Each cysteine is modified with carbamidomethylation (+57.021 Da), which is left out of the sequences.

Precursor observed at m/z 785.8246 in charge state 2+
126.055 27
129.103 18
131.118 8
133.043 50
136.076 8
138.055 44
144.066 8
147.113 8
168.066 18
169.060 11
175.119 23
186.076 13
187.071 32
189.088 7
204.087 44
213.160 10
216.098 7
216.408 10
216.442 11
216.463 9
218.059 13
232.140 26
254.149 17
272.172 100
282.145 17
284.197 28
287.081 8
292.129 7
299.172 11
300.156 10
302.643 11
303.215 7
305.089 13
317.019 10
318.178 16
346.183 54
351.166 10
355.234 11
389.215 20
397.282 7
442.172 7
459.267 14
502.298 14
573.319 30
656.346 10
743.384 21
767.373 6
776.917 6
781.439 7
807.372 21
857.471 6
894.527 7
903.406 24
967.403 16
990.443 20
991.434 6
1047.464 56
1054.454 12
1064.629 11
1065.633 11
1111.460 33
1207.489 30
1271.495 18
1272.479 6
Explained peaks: y1 175.119, y2 232.140, y3 346.183, y4 459.267, y7 807.372, y8 967.403, y10 1111.460, y11 1271.495, b2 187.071, b3 300.156, y6-CH4SO 656.346, y7-CH4SO 743.384, y8-CH4SO 903.406, y9-CH4SO 990.443, y10-CH4SO 1047.464, y11-CH4SO 1207.489, b2-H2O 169.060, b3-H2O 282.145, b4-H2O 442.172, CGS-H2O internal 287.081, CGS internal 305.089, immonium C(cam) 133.043
Leading candidate: EGICGSCSM(ox)NINGR, very high, 99%
Chemical formula: C58H99N21O24S3
Monoisotopic mass: 1569.6334 Da
Explained intensity: 45%
Bond coverage: 9 of 13
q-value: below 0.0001
Neutral mass: 1569.635 Da

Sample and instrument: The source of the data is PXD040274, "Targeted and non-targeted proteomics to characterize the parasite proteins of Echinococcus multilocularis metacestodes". Species of origin: Echinococcus multilocularis. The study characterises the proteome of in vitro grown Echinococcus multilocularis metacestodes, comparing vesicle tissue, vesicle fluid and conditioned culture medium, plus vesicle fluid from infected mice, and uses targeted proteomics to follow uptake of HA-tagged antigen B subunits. Conditions of this sample: material: metacestode vesicle tissue; method: nanoLC C18, Q Exactive, data-dependent label-free. Enzyme: trypsin. Fragmentation mode: HCD.